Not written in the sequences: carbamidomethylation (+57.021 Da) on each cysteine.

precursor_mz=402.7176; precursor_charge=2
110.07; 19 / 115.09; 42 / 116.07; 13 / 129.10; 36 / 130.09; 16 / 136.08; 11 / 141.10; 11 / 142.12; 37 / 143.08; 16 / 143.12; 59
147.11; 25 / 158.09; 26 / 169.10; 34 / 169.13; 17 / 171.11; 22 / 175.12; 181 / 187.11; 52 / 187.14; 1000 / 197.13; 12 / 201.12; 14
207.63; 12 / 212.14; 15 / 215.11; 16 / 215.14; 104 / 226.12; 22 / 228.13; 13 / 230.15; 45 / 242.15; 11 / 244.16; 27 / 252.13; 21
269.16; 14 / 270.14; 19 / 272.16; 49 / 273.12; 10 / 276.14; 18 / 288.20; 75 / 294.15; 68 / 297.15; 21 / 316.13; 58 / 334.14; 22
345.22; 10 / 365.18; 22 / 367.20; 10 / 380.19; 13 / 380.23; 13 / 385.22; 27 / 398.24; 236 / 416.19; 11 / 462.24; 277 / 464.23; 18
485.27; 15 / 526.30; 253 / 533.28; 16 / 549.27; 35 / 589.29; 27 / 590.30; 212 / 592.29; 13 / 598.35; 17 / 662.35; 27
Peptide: TLGAPAM(ox)K
Match confidence: 0.99
Alternative assignments: none in contention
PTMs: oxidation on M7; Calculated monoisotopic mass: 803.4211 Da; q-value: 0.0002; Stretches of unproven order: T1-L2
Peaks accounted for: y1 (147.11), y2 (294.15), y3 (365.18), y4 (462.24), y5 (533.28), y6 (590.30), b2 (215.14), b3 (272.16), y1-H2O (129.10), y1-NH3 (130.09), y2-CH4SO (230.15), y2-H2O (276.14), y4-CH4SO (398.24), y6-CH4SO (526.30), b2-H2O (197.13), a2 (187.14), a3 (244.16), internal AP-CO (141.10), internal LG-CO (143.12), internal AP (169.10), internal LG (171.11), internal GAP (226.12), internal LGA (242.15), internal GAPA (297.15), internal PAM(ox) (316.13)

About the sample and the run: Cleavage enzyme: trypsin. Instrument: Q Exactive; fragmentation: HCD.